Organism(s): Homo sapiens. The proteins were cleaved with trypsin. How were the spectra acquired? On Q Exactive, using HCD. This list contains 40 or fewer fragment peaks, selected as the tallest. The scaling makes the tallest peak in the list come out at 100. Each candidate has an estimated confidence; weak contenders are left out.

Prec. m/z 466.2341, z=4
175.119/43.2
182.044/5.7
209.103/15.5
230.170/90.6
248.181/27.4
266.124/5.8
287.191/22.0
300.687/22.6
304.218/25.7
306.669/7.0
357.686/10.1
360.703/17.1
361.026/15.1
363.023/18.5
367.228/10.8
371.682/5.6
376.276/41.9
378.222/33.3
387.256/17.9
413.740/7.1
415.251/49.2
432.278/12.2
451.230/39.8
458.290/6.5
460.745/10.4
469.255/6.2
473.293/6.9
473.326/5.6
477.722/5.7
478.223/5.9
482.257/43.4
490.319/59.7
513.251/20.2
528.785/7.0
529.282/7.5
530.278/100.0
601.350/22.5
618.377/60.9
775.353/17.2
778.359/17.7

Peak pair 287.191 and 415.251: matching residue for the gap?
Between the peaks lies a gap of 128.060, matching glutamine (Q), for which the residue mass is 128.059.

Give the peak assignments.
| m/z | ion |
|---|---|
| 530.28 | b3 |
| 230.17 | tag ion |
| 618.38 | y3 |
| 490.32 | y2 |
| 415.25 | b2 |
| 376.28 | y1 |
| 378.22 | y4(2+) |
| 601.35 | y3-NH3 |
| 287.19 | b1 |
| 513.25 | b3-NH3 |
| 387.26 | a2 |
| 209.10 | AH internal |
| 529.28 | y7(2+) isotope |
| 413.74 | y5(2+) |
| 528.79 | y7(2+) |
| 473.29 | y2-NH3 |
| 469.26 | y6-H2O(2+) |
| 266.12 | HQ internal |

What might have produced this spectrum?
(+229.16)-GQDM(+15.99)ETEAHQNK(+229.16) (very strong, 99%)

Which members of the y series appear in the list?
y1, y2, y3, y4, y5 and y7.